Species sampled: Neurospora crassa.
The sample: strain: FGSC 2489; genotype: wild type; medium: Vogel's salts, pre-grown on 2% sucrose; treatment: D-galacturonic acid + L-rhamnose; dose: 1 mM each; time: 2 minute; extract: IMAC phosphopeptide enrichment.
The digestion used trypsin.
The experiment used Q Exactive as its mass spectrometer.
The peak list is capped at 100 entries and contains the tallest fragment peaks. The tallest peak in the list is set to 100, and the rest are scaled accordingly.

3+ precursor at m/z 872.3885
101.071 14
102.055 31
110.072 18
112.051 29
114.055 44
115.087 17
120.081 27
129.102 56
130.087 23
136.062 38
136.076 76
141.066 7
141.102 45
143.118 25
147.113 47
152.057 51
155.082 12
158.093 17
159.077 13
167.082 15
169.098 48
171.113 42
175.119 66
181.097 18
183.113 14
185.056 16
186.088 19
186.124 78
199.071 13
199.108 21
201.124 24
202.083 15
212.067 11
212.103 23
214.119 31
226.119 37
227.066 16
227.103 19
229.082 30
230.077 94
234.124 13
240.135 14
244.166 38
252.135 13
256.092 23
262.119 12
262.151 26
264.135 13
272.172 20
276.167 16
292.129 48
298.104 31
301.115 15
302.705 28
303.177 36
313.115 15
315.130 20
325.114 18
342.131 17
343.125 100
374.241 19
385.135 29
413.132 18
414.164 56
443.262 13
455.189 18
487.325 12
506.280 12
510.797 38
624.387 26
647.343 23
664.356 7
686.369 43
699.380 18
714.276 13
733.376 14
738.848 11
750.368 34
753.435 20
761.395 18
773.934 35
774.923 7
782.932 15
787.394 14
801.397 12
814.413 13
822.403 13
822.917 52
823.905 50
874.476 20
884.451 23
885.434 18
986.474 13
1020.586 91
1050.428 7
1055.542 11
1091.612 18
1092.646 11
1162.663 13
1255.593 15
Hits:
1) [+42.0106]-ADNAENGSGNAGS[+79.9663]DAAAPAVEHLNIK (likely)
2) [+42.0106]-ADNAENGS[+79.9663]GNAGSDAAAPAVEHLNIK (unlikely)
Organism: Neurospora crassa; Neutral mass: 2614.144 Da
Fragment matches, assuming the first:
| m/z | ion |
|---|---|
| 102.055 | immonium E |
| 110.072 | immonium H |
| 114.055 | b1 |
| 129.102 | y1-H2O |
| 130.087 | y1-NH3 |
| 147.113 | y1 |
| 202.083 | internal GSG |
| 214.119 | internal AAA |
| 229.082 | b2 |
| 240.135 | internal AAP |
| 244.166 | y4^2 |
| 301.115 | internal DNA |
| 315.130 | a3 |
| 325.114 | b3-H2O |
| 343.125 | b3 |
| 374.241 | y3 |
| 414.164 | b4 |
| 487.325 | y4 |
| 510.797 | y9^2 |
| 624.387 | y5 |
| 714.276 | b7 |
| 753.435 | y6 |
| 822.403 | y16^2 |
| 1020.586 | y9 |
| 1091.612 | y10 |
| 1162.663 | y11 |